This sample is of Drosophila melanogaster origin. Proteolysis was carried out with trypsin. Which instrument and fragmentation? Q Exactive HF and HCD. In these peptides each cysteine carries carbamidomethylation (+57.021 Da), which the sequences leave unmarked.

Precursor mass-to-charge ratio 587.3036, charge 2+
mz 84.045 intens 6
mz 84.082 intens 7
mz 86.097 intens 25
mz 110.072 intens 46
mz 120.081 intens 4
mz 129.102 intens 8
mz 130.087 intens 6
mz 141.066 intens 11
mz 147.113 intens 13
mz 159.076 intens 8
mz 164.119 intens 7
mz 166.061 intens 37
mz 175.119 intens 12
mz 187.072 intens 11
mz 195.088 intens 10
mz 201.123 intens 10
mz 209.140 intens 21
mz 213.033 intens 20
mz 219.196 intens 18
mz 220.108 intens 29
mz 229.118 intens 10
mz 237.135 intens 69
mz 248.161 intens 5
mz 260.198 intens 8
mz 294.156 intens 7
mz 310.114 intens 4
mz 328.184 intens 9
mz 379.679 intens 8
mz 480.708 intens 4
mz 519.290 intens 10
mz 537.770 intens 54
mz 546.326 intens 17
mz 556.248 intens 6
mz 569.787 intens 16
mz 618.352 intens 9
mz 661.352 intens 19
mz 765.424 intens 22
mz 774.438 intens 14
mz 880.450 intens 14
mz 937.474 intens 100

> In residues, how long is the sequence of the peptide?
Residues: 11.

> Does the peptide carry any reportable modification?
No, none.

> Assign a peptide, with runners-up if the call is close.
VHGDFVTAATR
Confidence in the match: 99%

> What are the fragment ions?
175.119 y1 +R; 519.290 y5; 618.352 y6 +V; 765.424 y7 +F; 880.450 y8 +D; 937.474 y9 +G; 537.770 y10(2+) +H; 237.135 b2 +VH; 294.156 b3 +G; 556.248 b5 +DF; 209.140 a2; 195.088 internal HG; 201.123 internal VT; 310.114 internal HGD; 110.072 immonium H; 120.081 immonium F

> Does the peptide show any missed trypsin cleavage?
None.